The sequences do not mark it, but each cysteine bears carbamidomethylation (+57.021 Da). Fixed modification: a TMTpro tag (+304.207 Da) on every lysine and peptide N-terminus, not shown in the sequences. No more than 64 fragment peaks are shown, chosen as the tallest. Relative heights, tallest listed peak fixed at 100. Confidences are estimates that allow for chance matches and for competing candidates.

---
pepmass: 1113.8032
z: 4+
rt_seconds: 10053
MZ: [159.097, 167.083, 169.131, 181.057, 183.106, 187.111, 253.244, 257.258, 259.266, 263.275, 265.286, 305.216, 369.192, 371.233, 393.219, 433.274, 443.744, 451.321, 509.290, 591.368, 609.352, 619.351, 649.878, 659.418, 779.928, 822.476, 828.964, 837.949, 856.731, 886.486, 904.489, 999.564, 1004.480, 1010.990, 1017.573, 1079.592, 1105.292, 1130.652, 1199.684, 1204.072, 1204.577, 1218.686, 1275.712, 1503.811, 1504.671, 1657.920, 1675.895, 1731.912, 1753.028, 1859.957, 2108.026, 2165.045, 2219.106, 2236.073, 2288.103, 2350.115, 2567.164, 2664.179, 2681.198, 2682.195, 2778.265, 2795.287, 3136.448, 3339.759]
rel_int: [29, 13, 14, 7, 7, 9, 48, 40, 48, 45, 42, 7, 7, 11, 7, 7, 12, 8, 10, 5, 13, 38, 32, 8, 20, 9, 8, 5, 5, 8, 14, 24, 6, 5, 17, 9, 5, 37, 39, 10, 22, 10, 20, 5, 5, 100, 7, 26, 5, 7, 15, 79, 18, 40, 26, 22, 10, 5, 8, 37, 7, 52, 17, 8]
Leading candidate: GAWPSTLLSVQNVIDCGNAGSCEGGNDLPVWAYAHK - secure, 99%
Modified residues: only the fixed ones; Calculated monoisotopic mass: 4451.1924 Da; Precursor mass error: -2.0 ppm; Explained intensity: 56%; Bond coverage: 23 of 35; Measured neutral mass: 4451.184 Da; Order not fixed by the main ion series: G1-A2, P4-T6, S9-V10, Q11-V13, C22-E23, G25-N26, D27-L28, P29-V30, W31-A32, A34-H35
Marked peaks: 305.216 whole tag; 433.274 b2; 451.321 y1; 619.351 b3; 659.418 y3; 822.476 y4; 837.949 y12++; 904.489 b6; 999.564 b7-H2O; 1010.990 y15++; 1017.573 b7; 1079.592 y6; 1130.652 b8; 1199.684 b9-H2O; 1204.072 y20++; 1204.577 y20++ iso1; 1275.712 y8; 1503.811 y10; 1657.920 b13; 1731.912 y13; 2108.026 y16; 2165.045 y17; 2236.073 y18; 2350.115 y19; 2567.164 y21; 2664.179 y22-H2O; 2682.195 y22; 2795.287 y23; 3136.448 y26

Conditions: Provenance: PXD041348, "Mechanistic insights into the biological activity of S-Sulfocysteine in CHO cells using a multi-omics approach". Biological source: Cricetulus griseus. Sample details: run type: fraction series; strain: CHO-K1 GS; material: cells; extract: tryptic peptides, high pH reversed-phase fraction; fraction: fraction 4. Digestion enzyme: trypsin. MS used: timsTOF Pro.